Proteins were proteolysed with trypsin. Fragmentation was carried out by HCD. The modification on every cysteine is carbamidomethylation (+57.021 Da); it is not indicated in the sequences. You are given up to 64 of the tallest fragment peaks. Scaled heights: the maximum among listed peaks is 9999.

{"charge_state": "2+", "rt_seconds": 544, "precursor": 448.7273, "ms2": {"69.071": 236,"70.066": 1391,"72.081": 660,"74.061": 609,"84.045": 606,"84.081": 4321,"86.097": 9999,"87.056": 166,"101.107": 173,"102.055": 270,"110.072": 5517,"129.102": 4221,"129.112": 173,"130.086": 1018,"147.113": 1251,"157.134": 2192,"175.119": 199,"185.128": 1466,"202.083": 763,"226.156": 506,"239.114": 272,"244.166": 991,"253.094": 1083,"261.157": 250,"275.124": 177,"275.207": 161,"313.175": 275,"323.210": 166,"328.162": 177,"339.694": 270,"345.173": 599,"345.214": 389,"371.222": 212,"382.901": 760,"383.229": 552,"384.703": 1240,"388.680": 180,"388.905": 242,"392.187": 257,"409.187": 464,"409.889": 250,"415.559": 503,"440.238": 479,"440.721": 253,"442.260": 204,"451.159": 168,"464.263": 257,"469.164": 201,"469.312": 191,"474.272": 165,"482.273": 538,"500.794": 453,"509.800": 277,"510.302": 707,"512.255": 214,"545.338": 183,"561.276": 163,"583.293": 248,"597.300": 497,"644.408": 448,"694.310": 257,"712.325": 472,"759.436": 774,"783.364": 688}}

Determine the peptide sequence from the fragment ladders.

The precursor sits at m/z 448.7273 with charge 2+, so the neutral mass is 895.440 Da.

y series, C-terminal residue first, counted from water plus a proton (19.018):
y1 147.113: +128.095 = K
y2 244.166: +97.053 = P
y3 345.214: +101.048 = T
y4 482.273: +137.059 = H
y5 597.300: +115.027 = tentatively D
y6 712.325: +115.025 = D
y7 783.364: +71.039 = A
Delta mass, final y ion to intact peptide (MH+): 113.08 = L/I

These steps get as far as LAD(115.027 Da)HTPK, leaving the gaps open. Each L may be isoleucine.

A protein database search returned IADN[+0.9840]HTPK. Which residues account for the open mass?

N[+0.9840] weighs 115.027, for the gap of 115.027.
The peptide's calculated mass is 895.440 Da.

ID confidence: 99%
What each peak is: L/I immonium (86.10), H immonium (110.07), K-NH3 immonium (84.08), y1-H2O (129.10), a2 (157.13), b2 (185.13), P immonium (70.07), y1 (147.11), N[+0.9840]H internal (253.09), y1-NH3 (130.09), y2 (244.17), y7 (783.36), T immonium (74.06), y4 (482.27), y2-H2O (226.16), y5 (597.30), y6 (712.33), y3 (345.21), HT internal (239.11), y4-H2O (464.26), y7(2+) (392.19), y6-H2O (694.31), DN[+0.9840]HT internal (469.16), K immonium (101.11)